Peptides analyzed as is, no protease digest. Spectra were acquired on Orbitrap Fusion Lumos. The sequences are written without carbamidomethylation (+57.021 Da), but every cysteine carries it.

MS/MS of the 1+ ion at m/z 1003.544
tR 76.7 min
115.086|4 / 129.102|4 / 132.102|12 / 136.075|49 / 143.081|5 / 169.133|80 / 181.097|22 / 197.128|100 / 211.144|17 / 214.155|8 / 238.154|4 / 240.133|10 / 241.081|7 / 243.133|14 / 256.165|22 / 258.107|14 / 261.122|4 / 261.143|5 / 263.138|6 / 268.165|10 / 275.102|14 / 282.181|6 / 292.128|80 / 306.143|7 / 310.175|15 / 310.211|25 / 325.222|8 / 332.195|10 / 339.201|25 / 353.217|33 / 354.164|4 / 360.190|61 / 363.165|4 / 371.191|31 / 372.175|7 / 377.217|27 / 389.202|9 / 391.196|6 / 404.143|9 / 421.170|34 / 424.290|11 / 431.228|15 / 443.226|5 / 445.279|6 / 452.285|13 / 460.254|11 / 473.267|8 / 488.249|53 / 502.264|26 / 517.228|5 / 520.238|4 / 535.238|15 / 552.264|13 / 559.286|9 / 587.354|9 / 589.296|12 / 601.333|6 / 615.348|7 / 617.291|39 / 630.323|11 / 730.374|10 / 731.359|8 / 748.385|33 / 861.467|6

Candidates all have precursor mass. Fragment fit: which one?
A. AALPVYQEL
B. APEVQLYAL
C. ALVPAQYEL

Answer: A

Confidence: 99%
Assigned peaks:
a2 115.086
y1 132.102
immonium Y 136.075
b2 143.081
y2-H2O 243.133
b3 256.165
y2 261.143
internal ALP 282.181
internal LPV 310.211
a4 325.222
b4 353.217
internal PVY 360.190
y3-H2O 371.191
y3 389.202
internal VYQ 391.196
internal YQE 421.170
a5 424.290
b5 452.285
internal PVYQ 488.249
internal VYQE 520.238
y4-NH3 535.238
y4 552.264
a6 587.354
b6 615.348
internal PVYQE 617.291
y6-H2O 730.374
y6-NH3 731.359
y6 748.385
y7 861.467